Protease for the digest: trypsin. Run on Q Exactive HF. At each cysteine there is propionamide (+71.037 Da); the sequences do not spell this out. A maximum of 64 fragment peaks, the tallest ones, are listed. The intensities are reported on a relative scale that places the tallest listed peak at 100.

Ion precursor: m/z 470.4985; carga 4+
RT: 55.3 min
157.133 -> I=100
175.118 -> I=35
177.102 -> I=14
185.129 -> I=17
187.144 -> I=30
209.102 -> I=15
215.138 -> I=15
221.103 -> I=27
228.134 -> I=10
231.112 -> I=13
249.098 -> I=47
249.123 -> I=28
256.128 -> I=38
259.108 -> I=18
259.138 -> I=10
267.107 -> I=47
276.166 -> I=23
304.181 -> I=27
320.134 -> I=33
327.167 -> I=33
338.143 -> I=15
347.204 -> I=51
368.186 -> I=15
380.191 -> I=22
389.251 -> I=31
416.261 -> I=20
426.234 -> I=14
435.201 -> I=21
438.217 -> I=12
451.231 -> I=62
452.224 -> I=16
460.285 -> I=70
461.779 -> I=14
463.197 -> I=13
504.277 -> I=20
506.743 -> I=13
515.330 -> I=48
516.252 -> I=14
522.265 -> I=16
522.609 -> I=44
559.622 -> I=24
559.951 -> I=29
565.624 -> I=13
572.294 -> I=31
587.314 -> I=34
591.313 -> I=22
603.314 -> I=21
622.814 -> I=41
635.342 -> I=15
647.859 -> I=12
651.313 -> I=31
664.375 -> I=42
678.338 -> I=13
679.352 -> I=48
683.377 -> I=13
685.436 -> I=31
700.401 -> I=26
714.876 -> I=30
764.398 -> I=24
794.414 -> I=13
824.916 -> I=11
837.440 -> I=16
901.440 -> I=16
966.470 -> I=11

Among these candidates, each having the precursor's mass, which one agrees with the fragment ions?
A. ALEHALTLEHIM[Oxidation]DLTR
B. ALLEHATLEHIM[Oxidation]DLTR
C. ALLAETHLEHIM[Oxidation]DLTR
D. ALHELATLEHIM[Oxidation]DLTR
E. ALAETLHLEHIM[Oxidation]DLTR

Choose A, ALEHALTLEHIM[Oxidation]DLTR.

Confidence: 99%
Peak labels: {"a2": 157.13, "b4": 451.23, "y11(2+)": 679.35, "y13(3+)": 522.61, "y10(2+)": 622.81, "y1": 175.12, "y5-CH4SO": 587.31, "internal-EHA-H2O": 320.13, "y5": 651.31, "y3": 389.25, "y9(2+)": 572.29, "y12(2+)": 714.88, "y6-CH4SO": 700.40, "y6": 764.40, "y2": 276.17, "internal-LEH": 380.19, "y15(3+)": 603.31, "y4": 504.28, "b2": 185.13, "b5": 522.27, "y7": 901.44, "internal-EHA": 338.14, "b6": 635.34, "y8-H2O(2+)": 506.74, "y14(3+)": 565.62, "y2-NH3": 259.14}